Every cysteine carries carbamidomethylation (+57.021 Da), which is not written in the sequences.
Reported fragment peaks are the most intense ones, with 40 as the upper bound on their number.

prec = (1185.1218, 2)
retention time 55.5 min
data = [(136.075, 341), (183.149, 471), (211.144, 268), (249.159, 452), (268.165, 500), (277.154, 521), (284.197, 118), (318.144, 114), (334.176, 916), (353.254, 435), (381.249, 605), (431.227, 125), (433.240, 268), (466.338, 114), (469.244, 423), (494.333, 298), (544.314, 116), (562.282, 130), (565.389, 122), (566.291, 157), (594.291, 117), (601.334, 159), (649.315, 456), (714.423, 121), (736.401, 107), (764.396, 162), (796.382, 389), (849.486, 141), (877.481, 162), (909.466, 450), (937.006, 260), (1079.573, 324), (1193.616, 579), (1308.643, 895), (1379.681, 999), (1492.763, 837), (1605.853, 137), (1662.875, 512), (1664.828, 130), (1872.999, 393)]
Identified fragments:
  433.240 y_4
  562.282 y_5
  649.315 y_6
  796.382 y_7
  909.466 y_8
  1079.573 y_10
  1193.616 y_11
  1308.643 y_12
  1379.681 y_13
  1492.763 y_14
  1605.853 y_15
  1662.875 y_16
  1872.999 y_18
  937.006 y_18²⁺
  277.154 b_2
  334.176 b_3
  594.291 b_5
  764.396 b_7
  877.481 b_8
  249.159 a_2
  736.401 a_7
  849.486 a_8
  183.149 internal PI-CO
  211.144 internal PI
  268.165 internal PIG
  284.197 internal IGI
  318.144 internal GYP
  381.249 internal PIGI
  431.227 internal GYPI
  494.333 internal PIGII
  136.075 immonium Y
Hits:
  LYGYPIGIIAN[+0.9840]NGILFSESAQK (strong)
  LYGYPIGIIANN[+0.9840]GILFSESAQK (very weak)
The doubt is over which residue is modified.
Modifications: deamidation on N11 | Calculated mass: 2368.2315 Da | Mass error: -1.0 ppm | Intensity explained: 87% | Bonds covered: 16 of 21 | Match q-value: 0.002 | Observed mass: 2368.229 Da

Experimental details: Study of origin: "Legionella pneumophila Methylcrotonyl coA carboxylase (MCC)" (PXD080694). Species listed for the study: Legionella pneumophila subsp. pneumophila and Legionella pneumophila subsp. pneumophila str. Philadelphia 1. Sample conditions: strain: Philadelphia 1 (ATCC 33152); extract: StrepXT affinity purification, SDS-PAGE gel band. Proteins were digested with trypsin. Acquisition instrument: Orbitrap Exploris 240.